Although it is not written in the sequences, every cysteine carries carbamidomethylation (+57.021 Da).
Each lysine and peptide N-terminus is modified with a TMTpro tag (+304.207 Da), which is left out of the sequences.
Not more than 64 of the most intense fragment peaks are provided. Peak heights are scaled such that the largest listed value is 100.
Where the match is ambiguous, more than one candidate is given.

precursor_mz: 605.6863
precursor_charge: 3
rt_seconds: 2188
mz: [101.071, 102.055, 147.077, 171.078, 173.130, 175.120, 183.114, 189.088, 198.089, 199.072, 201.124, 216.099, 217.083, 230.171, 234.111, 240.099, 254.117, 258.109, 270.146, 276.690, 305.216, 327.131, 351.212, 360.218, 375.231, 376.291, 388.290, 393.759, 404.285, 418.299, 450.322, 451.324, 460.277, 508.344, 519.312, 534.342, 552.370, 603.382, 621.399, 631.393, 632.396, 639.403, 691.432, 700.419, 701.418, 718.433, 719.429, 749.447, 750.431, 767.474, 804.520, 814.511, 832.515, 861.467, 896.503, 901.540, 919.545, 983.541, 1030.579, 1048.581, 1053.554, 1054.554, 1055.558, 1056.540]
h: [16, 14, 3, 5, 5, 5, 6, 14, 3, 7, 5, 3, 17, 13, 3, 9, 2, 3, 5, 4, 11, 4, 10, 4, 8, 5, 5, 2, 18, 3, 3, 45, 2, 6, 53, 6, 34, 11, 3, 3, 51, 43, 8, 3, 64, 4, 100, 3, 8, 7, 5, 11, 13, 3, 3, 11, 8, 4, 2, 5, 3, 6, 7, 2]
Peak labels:
m/z 451.324: y1 +K
m/z 552.370: y2 +T
m/z 276.690: y2^2
m/z 639.403: y3 +S
m/z 896.503: y5 +EQ
m/z 983.541: y6 +S
m/z 404.285: b1 +V
m/z 519.312: b2 +D
m/z 632.396: b3 +L
m/z 719.429: b4 +S
m/z 832.515: b5 +I
m/z 919.545: b6 +S
m/z 1048.581: b7 +E
m/z 621.399: y3-18
m/z 749.447: y4-18
m/z 750.431: y4-17
m/z 375.231: y4-18^2
m/z 701.418: b4-18
m/z 814.511: b5-18
m/z 901.540: b6-18
m/z 1030.579: b7-18
m/z 376.291: a1
m/z 691.432: a4
m/z 804.520: a5
m/z 171.078: int ST-18
m/z 173.130: int LS-28
m/z 183.114: int LS-18
m/z 189.088: int ST
m/z 198.089: int QS-18
m/z 199.072: int SE-18
m/z 201.124: int LS
m/z 216.099: int QS
m/z 217.083: int SE
m/z 240.099: int EQ-18
m/z 258.109: int EQ
m/z 101.071: Imm-Q
m/z 102.055: Imm-E
m/z 305.216: cleaved tag
Proposed sequence: VDLSISEQSTK
Certainty: 99%
Other candidates: n/a
Mods: only the fixed ones | Precursor mass error: +4.9 ppm | Share of listed intensity explained: 83% | Bonds covered: 10 of 10 | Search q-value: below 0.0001 | Protein: Protein FAM81A (Fam81a, Q3UXZ6) | Residues whose order the peaks leave open: none

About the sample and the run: The sample derives from Mus musculus. The sample: material: medial prefrontal cortex. The protein sample was treated with trypsin for digestion. Data acquired on Orbitrap Fusion Lumos.